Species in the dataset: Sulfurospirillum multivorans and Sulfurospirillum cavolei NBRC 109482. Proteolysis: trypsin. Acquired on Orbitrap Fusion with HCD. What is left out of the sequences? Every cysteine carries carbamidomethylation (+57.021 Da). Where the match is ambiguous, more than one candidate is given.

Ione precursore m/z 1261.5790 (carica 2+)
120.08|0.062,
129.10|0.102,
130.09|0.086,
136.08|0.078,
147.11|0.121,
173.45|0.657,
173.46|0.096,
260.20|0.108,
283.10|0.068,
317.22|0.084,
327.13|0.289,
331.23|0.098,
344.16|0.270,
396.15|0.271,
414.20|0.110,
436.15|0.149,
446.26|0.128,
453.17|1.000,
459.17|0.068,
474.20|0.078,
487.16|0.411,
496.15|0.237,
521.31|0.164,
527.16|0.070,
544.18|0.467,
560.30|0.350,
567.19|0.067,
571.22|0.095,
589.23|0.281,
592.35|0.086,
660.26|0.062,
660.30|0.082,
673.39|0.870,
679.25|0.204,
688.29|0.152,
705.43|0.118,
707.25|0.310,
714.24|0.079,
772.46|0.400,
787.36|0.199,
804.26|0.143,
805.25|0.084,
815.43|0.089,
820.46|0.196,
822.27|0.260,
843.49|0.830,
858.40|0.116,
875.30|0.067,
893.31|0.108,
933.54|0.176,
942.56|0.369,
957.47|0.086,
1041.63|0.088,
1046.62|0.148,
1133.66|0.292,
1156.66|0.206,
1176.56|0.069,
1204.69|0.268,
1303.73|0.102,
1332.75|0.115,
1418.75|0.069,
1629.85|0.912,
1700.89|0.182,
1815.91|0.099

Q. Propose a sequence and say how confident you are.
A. (-17.03)-QTNCGYDAPNDFDVVAVLNDAIK, probability 99%

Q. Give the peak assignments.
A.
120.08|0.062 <imm F>,
129.10|0.102 <y1-H2O+>,
130.09|0.086 <y1-NH3+>,
136.08|0.078 <imm Y>,
147.11|0.121 <y1+>,
173.45|0.657 <unassigned>,
173.46|0.096 <unassigned>,
260.20|0.108 <y2+>,
283.10|0.068 <unassigned>,
317.22|0.084 <unassigned>,
327.13|0.289 <b3+>,
331.23|0.098 <y3+>,
344.16|0.270 <unassigned>,
396.15|0.271 <unassigned>,
414.20|0.110 <LNDA internal>,
436.15|0.149 <unassigned>,
446.26|0.128 <y4+>,
453.17|1.000 <unassigned>,
459.17|0.068 <a4+>,
474.20|0.078 <PNDF internal>,
487.16|0.411 <b4+>,
496.15|0.237 <CGYD internal>,
521.31|0.164 <unassigned>,
527.16|0.070 <b5-NH3+>,
544.18|0.467 <b5+>,
560.30|0.350 <y5+>,
567.19|0.067 <unassigned>,
571.22|0.095 <unassigned>,
589.23|0.281 <PNDFD internal>,
592.35|0.086 <unassigned>,
660.26|0.062 <unassigned>,
660.30|0.082 <unassigned>,
673.39|0.870 <y6+>,
679.25|0.204 <a6+>,
688.29|0.152 <PNDFDV internal>,
705.43|0.118 <unassigned>,
707.25|0.310 <b6+>,
714.24|0.079 <unassigned>,
772.46|0.400 <y7+>,
787.36|0.199 <unassigned>,
804.26|0.143 <b7-H2O+>,
805.25|0.084 <b7-NH3+>,
815.43|0.089 <y15++>,
820.46|0.196 <unassigned>,
822.27|0.260 <b7+>,
843.49|0.830 <y8+>,
858.40|0.116 <unassigned>,
875.30|0.067 <b8-H2O+>,
893.31|0.108 <b8+>,
933.54|0.176 <unassigned>,
942.56|0.369 <y9+>,
957.47|0.086 <unassigned>,
1041.63|0.088 <y10+>,
1046.62|0.148 <unassigned>,
1133.66|0.292 <unassigned>,
1156.66|0.206 <y11+>,
1176.56|0.069 <unassigned>,
1204.69|0.268 <unassigned>,
1303.73|0.102 <y12+>,
1332.75|0.115 <unassigned>,
1418.75|0.069 <y13+>,
1629.85|0.912 <y15+>,
1700.89|0.182 <y16+>,
1815.91|0.099 <y17+>

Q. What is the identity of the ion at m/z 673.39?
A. The peak at m/z 673.39 belongs to y6+, i.e. the last 6 residues (LNDAIK), charge 1+.

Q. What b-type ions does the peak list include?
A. b3, b4, b5, b6, b7 and b8.